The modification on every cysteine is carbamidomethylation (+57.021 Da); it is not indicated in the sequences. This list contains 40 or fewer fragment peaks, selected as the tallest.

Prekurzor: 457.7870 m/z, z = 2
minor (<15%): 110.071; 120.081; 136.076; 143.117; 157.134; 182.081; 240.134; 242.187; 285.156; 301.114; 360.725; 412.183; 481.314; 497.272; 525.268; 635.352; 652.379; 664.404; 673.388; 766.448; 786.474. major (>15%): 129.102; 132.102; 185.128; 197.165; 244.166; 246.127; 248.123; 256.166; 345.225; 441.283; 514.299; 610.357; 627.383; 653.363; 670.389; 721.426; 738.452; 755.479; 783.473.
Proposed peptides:
- KLKENGLL (almost certain, 98%)
Modified residues: none
Molecular formula: C41H75N11O12
Monoisotopic mass: 913.5597 Da
Explained intensity: 30%
Source protein: Probable ornithine aminotransferase, mitochondrial (oatr-1, Q18040)
Residues: 375-382
Taxon: Caenorhabditis elegans
Order not fixed by the main ion series: K3-G6
Marked peaks:
- y1, 132.102
- b2, 242.187
- b4-H2O, 481.314
- b6-H2O, 652.379
- b6-NH3, 653.363
- b6, 670.389
- y6, 673.388
- a7, 755.479
- b7-NH3, 766.448
- b7, 783.473
- y7, 786.474

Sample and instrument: The sample analysed here came from Caenorhabditis elegans. Experimental condition: strain: syp-4::ha(ie29); gfp::cosa-1(meIs8); genotype: HA-tagged SYP-4, GFP-tagged COSA-1; material: meiotic nuclei from germline; time: young adult (48 hours after L1); medium: peptone-enriched nematode growth medium with E. coli OP50; treatment: bait: anti-HA antibody (SYP-4::HA); extract: anti-HA immunoprecipitation, in-gel digestion. The enzyme used for digestion was chymotrypsin.